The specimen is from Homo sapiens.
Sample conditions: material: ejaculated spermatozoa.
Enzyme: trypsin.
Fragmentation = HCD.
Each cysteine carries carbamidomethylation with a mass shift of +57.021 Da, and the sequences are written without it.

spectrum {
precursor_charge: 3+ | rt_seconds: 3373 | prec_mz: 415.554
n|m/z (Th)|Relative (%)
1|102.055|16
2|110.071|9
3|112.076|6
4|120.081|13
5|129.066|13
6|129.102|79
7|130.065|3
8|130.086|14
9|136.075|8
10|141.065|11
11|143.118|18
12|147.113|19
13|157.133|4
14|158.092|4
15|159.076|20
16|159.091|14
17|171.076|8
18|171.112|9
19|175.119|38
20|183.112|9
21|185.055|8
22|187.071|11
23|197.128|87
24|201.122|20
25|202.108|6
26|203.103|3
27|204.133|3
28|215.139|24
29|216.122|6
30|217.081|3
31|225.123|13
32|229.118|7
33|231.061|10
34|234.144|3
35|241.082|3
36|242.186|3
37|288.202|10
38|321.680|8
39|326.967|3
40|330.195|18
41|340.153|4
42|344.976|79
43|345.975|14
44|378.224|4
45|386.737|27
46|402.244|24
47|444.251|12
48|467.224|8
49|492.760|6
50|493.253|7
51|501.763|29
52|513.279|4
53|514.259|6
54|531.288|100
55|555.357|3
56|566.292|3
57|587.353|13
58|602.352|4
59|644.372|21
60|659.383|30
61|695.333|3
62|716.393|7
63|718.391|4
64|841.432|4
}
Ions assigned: a1 at 102.055 | y1-NH3 at 158.092 | y1 at 175.119 | a2 at 215.139 | b2-H2O at 225.123 | y2 at 288.202 | y5-NH3++ at 321.680 | y5++ at 330.195 | b3-H2O at 340.153 | y6-NH3++ at 378.224 | y6++ at 386.737 | y3 at 402.244 | y7++ at 444.251 | y8-H2O++ at 492.760 | y8-NH3++ at 493.253 | y8++ at 501.763 | y4-H2O at 513.279 | y4-NH3 at 514.259 | y4 at 531.288 | y5 at 659.383
Rank 1: ELDDLKENLR
Confidence: high, 99%
PTMs: none
Chemical formula: C52H89N15O20
Monoisotopic mass: 1243.6408 Da
Share of listed intensity explained: 39%
Bonds covered: 8 of 9
Neutral mass: 1243.640 Da